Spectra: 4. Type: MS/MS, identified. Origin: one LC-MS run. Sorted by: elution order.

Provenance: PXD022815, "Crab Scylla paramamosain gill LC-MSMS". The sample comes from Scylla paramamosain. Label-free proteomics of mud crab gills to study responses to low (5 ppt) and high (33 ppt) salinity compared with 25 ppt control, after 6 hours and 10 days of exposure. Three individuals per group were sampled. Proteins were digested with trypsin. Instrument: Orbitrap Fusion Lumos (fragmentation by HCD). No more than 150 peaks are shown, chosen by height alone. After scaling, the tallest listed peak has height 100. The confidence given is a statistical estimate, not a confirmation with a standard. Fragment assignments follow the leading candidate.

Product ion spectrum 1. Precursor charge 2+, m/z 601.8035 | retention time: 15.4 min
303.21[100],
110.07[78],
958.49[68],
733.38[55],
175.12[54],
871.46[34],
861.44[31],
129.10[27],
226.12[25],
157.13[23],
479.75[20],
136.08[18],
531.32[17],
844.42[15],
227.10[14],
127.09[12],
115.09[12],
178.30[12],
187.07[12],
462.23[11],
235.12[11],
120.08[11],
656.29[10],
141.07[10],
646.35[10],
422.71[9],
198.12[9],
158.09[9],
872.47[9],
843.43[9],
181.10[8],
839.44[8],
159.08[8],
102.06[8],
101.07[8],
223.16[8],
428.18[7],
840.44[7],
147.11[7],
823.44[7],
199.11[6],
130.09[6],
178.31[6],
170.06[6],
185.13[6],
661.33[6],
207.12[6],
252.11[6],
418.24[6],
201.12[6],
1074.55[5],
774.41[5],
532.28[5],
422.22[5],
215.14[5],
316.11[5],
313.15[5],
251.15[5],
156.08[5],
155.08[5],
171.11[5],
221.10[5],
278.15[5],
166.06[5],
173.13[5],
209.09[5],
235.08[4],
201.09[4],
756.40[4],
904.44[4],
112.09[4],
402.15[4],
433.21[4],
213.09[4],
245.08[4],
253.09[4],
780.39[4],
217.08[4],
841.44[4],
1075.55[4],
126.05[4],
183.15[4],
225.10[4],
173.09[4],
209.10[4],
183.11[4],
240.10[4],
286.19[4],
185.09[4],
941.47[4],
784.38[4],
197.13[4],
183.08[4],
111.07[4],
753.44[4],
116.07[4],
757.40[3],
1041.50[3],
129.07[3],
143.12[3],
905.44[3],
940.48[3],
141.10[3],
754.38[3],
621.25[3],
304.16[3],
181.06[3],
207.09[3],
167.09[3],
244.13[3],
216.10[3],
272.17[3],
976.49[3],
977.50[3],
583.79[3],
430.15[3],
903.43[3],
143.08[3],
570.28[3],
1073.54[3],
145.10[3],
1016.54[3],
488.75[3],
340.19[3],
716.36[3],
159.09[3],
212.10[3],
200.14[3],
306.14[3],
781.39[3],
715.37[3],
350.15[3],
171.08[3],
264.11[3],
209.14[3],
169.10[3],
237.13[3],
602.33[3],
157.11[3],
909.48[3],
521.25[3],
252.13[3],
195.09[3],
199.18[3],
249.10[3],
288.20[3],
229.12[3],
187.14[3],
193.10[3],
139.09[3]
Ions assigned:
175.12	y(1)
303.21	y(2)
418.24	y(3)
531.32	y(4)
646.35	y(5)
733.38	y(6)
861.44	y(7)
958.49	y(8)
479.75	y(8)(2+)
157.11	y(1)-18
158.09	y(1)-17
286.19	y(2)-17
715.37	y(6)-18
716.36	y(6)-17
843.43	y(7)-18
844.42	y(7)-17
422.22	y(7)-18(2+)
422.71	y(7)-17(2+)
940.48	y(8)-18
941.47	y(8)-17
227.10	b(2)-18
116.07	a(1)
171.11	TP-28 internal
181.10	TP-18 internal
198.12	PQ-28 internal
199.11	TP internal
201.12	DL-28 internal
216.10	QS internal
226.12	PQ internal
229.12	DL internal
244.13	DK internal
313.15	PQS internal
428.18	PQSD internal
656.29	PQSDLD internal
101.07	imm. Q
112.09	imm. R-17
Candidates, best first:
#1 [Acetyl]-TTPQSDLDKR | confident, 99%
Matched intensity: 45%; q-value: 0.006

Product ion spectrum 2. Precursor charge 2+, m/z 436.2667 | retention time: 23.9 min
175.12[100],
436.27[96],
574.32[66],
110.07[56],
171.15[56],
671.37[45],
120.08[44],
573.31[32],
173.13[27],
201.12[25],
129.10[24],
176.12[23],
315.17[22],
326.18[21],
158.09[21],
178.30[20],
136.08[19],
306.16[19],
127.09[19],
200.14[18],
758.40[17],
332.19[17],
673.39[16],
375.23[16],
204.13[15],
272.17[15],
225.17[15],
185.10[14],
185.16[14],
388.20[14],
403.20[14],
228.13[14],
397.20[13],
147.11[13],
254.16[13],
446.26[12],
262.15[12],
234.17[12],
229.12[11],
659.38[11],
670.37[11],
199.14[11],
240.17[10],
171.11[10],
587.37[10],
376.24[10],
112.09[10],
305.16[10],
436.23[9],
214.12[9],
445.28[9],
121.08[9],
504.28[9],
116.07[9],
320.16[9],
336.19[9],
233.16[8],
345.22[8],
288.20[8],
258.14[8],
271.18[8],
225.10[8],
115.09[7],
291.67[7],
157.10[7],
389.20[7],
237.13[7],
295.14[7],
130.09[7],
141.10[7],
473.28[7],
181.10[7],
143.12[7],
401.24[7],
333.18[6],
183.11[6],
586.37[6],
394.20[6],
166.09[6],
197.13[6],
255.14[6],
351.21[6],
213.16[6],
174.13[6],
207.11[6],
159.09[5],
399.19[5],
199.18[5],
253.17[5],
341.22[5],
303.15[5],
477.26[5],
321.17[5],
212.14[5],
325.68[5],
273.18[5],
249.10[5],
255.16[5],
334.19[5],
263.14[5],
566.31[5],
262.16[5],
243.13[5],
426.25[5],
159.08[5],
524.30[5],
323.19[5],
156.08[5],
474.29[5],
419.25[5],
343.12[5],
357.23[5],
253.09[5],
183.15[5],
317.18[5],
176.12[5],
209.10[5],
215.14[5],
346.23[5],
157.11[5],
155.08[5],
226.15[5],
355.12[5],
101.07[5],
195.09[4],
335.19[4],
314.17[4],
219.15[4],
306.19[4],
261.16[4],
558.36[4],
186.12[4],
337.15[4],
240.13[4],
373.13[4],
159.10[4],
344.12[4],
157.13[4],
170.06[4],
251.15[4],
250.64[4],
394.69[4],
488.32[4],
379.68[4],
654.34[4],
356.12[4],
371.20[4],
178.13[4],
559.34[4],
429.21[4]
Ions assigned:
147.11	y(1)
204.13	y(2)
333.18	y(3)
446.26	y(4)
559.34	y(5)
673.39	y(6)
199.14	b(2)
129.10	y(1)-18
130.09	y(1)-17
186.12	y(2)-18
315.17	y(3)-18
171.15	a(2)
Candidates, best first:
#1 VVNILEGK | probable, 90%
Matched intensity: 11%; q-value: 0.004

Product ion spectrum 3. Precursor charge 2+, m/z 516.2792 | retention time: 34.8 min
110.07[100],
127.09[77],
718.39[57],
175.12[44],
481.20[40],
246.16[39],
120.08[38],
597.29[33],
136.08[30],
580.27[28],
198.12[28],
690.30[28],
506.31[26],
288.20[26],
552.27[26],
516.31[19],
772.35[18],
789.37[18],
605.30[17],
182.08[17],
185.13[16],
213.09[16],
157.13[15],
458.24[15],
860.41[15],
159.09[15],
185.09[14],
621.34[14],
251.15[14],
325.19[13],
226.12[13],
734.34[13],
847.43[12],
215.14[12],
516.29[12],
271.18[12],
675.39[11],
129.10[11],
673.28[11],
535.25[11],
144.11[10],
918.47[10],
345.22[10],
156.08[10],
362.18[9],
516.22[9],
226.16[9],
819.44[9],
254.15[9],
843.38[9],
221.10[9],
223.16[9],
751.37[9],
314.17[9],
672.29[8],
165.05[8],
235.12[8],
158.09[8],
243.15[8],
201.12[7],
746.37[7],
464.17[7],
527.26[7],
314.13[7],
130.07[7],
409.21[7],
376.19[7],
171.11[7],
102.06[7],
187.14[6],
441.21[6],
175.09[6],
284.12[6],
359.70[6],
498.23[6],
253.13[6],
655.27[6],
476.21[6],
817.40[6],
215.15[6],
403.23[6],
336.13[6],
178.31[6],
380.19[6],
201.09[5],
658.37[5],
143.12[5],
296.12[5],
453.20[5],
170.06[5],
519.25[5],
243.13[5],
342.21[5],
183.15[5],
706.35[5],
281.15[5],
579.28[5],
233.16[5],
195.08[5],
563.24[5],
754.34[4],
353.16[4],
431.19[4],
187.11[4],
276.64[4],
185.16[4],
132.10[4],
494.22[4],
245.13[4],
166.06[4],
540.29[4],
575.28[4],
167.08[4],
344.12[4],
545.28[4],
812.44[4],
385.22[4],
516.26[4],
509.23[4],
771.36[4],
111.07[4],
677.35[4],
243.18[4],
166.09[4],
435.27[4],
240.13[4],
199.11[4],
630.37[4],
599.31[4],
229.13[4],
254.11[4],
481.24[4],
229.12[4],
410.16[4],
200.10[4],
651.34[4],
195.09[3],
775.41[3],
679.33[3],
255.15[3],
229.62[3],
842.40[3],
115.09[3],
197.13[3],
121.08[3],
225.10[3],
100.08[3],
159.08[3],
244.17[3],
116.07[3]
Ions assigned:
175.12	y(1)
246.16	y(2)
458.24	y(4)
605.30	y(5)
718.39	y(6)
359.70	y(6)(2+)
847.43	y(7)
918.47	y(8)
185.13	b(2)
314.17	b(3)
158.09	y(1)-17
229.13	y(2)-17
441.21	y(4)-17
157.13	a(2)
284.12	PDA internal
431.19	FPDA internal
102.06	imm. E
120.08	imm. F
121.08	imm. F isotope
Candidates, best first:
#1 LAELFPDAR | confident, 99%
Matched intensity: 20%; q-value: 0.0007

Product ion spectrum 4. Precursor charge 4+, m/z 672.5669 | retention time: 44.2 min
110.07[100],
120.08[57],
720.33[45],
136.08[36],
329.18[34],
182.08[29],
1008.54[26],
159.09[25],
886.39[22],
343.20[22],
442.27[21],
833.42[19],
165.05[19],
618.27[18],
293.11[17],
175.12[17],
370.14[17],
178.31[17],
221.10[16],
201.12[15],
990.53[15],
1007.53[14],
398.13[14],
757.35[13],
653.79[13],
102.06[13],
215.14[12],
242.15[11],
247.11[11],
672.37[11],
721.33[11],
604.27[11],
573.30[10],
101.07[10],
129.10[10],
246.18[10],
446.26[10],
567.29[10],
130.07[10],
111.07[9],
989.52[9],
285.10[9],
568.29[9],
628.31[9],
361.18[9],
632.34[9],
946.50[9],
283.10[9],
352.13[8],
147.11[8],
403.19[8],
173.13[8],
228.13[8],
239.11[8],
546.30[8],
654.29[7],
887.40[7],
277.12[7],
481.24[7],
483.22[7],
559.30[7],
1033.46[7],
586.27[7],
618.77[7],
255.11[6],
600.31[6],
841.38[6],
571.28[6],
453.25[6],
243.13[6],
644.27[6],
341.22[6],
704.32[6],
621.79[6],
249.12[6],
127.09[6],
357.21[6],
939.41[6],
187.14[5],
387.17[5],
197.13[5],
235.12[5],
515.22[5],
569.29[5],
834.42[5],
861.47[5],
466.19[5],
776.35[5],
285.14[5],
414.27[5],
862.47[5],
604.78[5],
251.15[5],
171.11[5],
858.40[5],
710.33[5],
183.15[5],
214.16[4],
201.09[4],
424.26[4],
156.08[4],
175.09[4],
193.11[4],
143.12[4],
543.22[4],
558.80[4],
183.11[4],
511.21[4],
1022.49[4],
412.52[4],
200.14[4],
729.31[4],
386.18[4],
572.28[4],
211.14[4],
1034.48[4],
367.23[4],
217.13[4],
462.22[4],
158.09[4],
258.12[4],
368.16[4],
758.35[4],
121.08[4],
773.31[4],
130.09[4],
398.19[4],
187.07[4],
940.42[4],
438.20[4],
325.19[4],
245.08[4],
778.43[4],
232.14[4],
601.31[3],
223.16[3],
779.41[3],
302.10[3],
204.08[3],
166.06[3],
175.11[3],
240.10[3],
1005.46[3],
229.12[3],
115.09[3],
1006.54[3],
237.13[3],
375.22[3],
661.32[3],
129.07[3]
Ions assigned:
147.11	y(1)
246.18	y(2)
375.22	y(3)
446.26	y(4)
632.34	y(5)
779.41	y(6)
285.10	b(2)
398.19	b(3)
618.27	b(9)(2+)
412.52	b(9)(3+)
653.79	b(10)(2+)
710.33	b(11)(2+)
129.10	y(1)-18
130.09	y(1)-17
357.21	y(3)-18
221.10	b(2)-64
370.14	b(6)-17(2+)
1034.48	b(8)-64
387.17	WAE internal
515.22	DENR internal
586.27	ENRW internal
102.06	imm. E
110.07	imm. H
120.08	imm. F
159.09	imm. W
111.07	imm. H isotope
121.08	imm. F isotope
618.77	b(9)(2+) isotope
654.29	b(10)(2+) isotope
Candidates, best first:
#1 M[Oxidation]HIDENRWHAIM[Oxidation]IDNFWAEVK | probable, 90%
Matched intensity: 29%; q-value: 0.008